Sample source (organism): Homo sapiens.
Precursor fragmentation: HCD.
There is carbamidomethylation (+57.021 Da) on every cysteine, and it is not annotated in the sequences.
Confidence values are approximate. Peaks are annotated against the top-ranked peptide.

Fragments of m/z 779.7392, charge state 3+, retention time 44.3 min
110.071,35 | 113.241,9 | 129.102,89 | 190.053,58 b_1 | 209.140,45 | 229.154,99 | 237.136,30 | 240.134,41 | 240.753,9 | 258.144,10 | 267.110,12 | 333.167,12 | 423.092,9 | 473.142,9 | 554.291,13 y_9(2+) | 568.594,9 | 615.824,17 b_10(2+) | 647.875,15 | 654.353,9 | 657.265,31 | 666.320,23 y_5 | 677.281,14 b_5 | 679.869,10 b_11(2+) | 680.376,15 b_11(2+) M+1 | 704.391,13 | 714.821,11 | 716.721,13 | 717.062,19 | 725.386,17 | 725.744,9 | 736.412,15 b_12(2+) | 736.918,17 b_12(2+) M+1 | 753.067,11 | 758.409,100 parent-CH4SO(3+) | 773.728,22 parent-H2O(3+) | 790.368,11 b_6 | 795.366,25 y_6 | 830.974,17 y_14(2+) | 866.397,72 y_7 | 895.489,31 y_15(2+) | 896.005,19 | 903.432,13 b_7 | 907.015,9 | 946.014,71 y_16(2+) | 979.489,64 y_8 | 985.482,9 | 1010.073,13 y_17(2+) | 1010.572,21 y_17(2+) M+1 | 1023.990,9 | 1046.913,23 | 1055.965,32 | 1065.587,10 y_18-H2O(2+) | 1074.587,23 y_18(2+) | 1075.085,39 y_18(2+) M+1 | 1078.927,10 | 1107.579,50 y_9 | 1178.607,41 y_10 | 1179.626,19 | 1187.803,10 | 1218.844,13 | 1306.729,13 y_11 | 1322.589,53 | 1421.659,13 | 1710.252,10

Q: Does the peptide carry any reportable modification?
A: Yes. Modification entry: acetylation on the N-terminus and oxidation on M1.

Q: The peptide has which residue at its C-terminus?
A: The residue is tyrosine (Y).

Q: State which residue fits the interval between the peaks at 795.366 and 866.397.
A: Spacing 71.031 -> alanine (A), residue mass 71.037.

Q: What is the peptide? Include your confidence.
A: {"(ac)-M(ox)EKTELIQKAKLAEQAERY": "99%"}

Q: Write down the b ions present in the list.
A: b1, b5, b6, b7, b10, b11 and b12.

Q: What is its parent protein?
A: 14-3-3 protein theta (YWHAQ, P27348), residues 1 to 19.

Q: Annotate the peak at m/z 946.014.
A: The identity of the m/z 946.014 peak is y_16(2+): the last 16 residues (TELIQKAKLAEQAERY), charge 2+.